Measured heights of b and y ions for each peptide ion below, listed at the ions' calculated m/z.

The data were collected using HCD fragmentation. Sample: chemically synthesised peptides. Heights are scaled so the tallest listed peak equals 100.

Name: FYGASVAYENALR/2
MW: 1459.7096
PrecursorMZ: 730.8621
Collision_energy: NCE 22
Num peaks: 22
175.119 5 y1
288.203 4 y2
311.139 28 b2
359.240 3 y3
368.160 29 b3
439.198 23 b4
473.283 9 y4
511.767 1 y9^2
526.230 9 b5
575.796 8 y11^2
602.326 17 y5
625.298 15 b6
657.328 12 y12^2
696.335 7 b7
765.389 50 y6
836.426 100 y7
859.398 3 b8
935.495 33 y8
1022.527 62 y9
1093.564 11 y10
1150.585 77 y11
1313.648 2 y12

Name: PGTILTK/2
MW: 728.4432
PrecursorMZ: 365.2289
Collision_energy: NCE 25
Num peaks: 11
147.113 28 y1
155.081 13 b2
248.160 25 y2
256.129 12 b3
361.245 15 y3
369.213 16 b4
474.329 9 y4
482.297 11 b5
575.376 22 y5
583.345 1 b6
632.398 100 y6

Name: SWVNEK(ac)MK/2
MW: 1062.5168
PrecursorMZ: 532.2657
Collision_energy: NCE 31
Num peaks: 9
147.113 11 y1
274.119 68 b2
278.153 4 y2
373.187 2 b3
448.259 11 y3
488.750 1 y7^2
577.301 12 y4
691.344 54 y5
790.413 100 y6

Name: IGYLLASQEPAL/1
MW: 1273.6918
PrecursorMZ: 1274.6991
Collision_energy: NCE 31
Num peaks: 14
132.102 2 y1
171.113 1 b2
203.139 12 y2
300.192 95 y3
334.176 100 b3
429.234 10 y4
447.260 81 b4
557.293 2 y5
560.344 22 b5
631.381 25 b6
718.413 7 b7
828.446 12 y8
846.472 13 b8
975.515 25 b9

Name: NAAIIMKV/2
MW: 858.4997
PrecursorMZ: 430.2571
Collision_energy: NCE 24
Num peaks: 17
118.086 7 y1
186.087 74 b2
246.181 25 y2
257.124 50 b3
302.199 6 y5^2
337.717 2 y6^2
370.208 19 b4
371.718 3 b7^2
373.236 6 y7^2
377.222 29 y3
483.293 8 b5
490.306 58 y4
603.390 63 y5
614.333 3 b6
674.427 100 y6
742.428 1 b7
745.464 13 y7

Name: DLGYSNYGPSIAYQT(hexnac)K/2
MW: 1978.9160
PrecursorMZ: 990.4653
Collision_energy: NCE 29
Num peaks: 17
147.113 8 y1
229.118 43 b2
286.140 100 b3
449.203 29 b4
451.240 2 y2
536.235 14 b5
579.298 3 y3
650.278 11 b6
742.362 6 y4
766.367 9 y12^2
813.341 47 b7
870.363 9 b8
1110.568 12 y8
1167.589 25 y9
1238.569 3 b12
1330.652 20 y10
1531.728 8 y12

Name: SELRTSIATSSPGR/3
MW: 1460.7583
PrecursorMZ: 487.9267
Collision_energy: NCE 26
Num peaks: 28
165.100 9 y3^2
175.119 14 y1
208.616 3 y4^2
217.082 18 b2
232.140 3 y2
252.132 3 y5^2
294.161 2 b5^2
302.656 16 y6^2
337.677 11 b6^2
338.175 6 y7^2
394.717 4 y8^2
416.225 59 y4
429.738 18 b8^2
438.233 7 y9^2
480.261 14 b9^2
486.267 5 b4
503.257 100 y5
566.807 5 y11^2
587.315 4 b5
604.305 93 y6
623.349 30 y12^2
644.331 2 b13^2
674.347 48 b6
675.342 58 y7
787.431 63 b7
788.426 20 y8
858.468 48 b8
959.516 6 b9

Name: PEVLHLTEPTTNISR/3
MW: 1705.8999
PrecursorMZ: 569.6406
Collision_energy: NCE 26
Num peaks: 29
175.119 2 y1
227.103 17 b2
262.151 8 y2
288.661 18 b5^2
295.666 1 y5^2
326.171 6 b3
345.203 14 b6^2
375.235 6 y3
394.717 88 y7^2
395.727 31 b7^2
439.255 2 b4
459.238 4 y8^2
460.248 60 b8^2
489.278 16 y4
508.774 15 b9^2
559.298 5 b10^2
576.314 29 b5
590.326 30 y5
634.833 10 y11^2
689.398 11 b6
691.373 22 y6
740.910 21 y13^2
788.426 100 y7
790.446 10 b7
805.431 20 y14^2
917.469 22 y8
919.488 29 b8
1018.516 23 y9
1117.589 2 b10

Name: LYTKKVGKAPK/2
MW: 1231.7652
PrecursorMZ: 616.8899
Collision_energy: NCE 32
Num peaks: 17
147.113 17 y1
244.166 100 y2
277.155 30 b2
315.203 27 y3
378.202 8 b3
428.292 7 y8^2
478.816 41 y9^2
500.319 18 y5
560.348 28 y10^2
599.388 34 y6
634.392 8 b5
727.482 58 y7
733.461 16 b6
855.577 21 y8
918.577 10 b8
956.625 47 y9
989.614 32 b9

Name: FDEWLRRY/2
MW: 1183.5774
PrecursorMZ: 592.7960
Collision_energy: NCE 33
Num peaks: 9
182.081 4 y1
263.103 14 b2
338.182 4 y2
392.145 10 b3
397.227 20 y5^2
461.748 100 y6^2
502.259 8 b7^2
519.262 5 y7^2
847.410 4 b6

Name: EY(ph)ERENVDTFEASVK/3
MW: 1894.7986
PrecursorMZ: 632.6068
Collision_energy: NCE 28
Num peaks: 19
147.113 19 y1
246.181 4 y2
333.213 13 y3
340.684 5 y6^2
391.208 9 y7^2
404.250 30 y4
451.158 15 b6^2
500.692 3 b7^2
533.293 46 y5
558.206 4 b8^2
680.361 60 y6
762.370 21 y13^2
781.409 71 y7
883.885 5 y14^2
896.436 100 y8
901.309 19 b6
995.504 9 y9
1000.377 4 b7
1115.404 4 b8

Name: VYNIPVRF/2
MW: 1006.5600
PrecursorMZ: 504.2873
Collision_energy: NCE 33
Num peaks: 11
166.086 28 y1
263.139 23 b2
322.187 3 y2
377.182 48 b3
421.256 2 y3
490.266 2 b4
518.309 100 y4
631.393 20 y5
745.436 90 y6
842.488 5 b7
908.499 22 y7

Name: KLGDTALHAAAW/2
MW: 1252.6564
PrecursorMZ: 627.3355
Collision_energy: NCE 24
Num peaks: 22
205.097 10 y1
242.186 4 b2
276.134 12 y2
347.171 3 y3
414.235 5 b4
418.208 4 y4
418.735 12 b8^2
454.253 26 b9^2
489.772 63 b10^2
525.291 100 b11^2
555.267 6 y5
586.320 2 b6
668.352 1 y6
699.404 6 b7
739.389 1 y7
836.462 7 b8
840.436 3 y8
907.500 6 b9
978.537 8 b10
1012.485 8 y10
1049.574 4 b11
1125.569 6 y11

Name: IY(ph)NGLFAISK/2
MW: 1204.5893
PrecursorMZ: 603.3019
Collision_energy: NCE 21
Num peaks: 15
147.113 17 y1
234.145 59 y2
347.229 18 y3
357.121 100 b2
418.266 22 y4
471.164 26 b3
528.185 19 b4
565.334 35 y5
641.269 17 b5
678.419 7 y6
735.440 30 y7
849.483 92 y8
859.375 19 b7
972.459 20 b8
1092.513 44 y9